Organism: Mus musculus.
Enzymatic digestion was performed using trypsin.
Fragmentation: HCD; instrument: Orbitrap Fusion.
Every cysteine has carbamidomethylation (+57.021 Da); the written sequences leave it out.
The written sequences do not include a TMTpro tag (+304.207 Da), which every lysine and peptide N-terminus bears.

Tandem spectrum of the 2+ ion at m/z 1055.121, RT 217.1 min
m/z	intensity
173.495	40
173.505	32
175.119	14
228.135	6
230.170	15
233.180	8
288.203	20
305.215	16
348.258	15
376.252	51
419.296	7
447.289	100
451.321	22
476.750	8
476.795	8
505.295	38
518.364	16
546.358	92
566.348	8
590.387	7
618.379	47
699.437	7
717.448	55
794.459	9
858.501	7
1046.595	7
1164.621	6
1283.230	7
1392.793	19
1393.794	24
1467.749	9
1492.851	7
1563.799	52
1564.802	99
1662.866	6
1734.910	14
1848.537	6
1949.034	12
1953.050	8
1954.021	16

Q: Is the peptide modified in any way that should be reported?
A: No.

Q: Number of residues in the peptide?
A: A total of 14 residues.

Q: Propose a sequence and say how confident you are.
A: AEIVPVTTTVLDDK (0.99)

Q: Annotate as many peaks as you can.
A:
305.215  intact tag
348.258  a1+
376.252  b1+
451.321  y1+
505.295  b2+
566.348  y2+
590.387  a3+
618.379  b3+
699.437  b4-H2O+
717.448  b4+
794.459  y4+
858.501  y13-H2O++
1392.793  y10+
1393.794  y10+ iso1
Probably co-isolated: AAVPSGASTGIYEALELR (2+, m/z 1055.08): y1+ 175.119, y2+ 288.203, b2+ 447.289, b3+ 546.358, y10+ 1164.621, y15+ 1563.799, y16+ 1662.866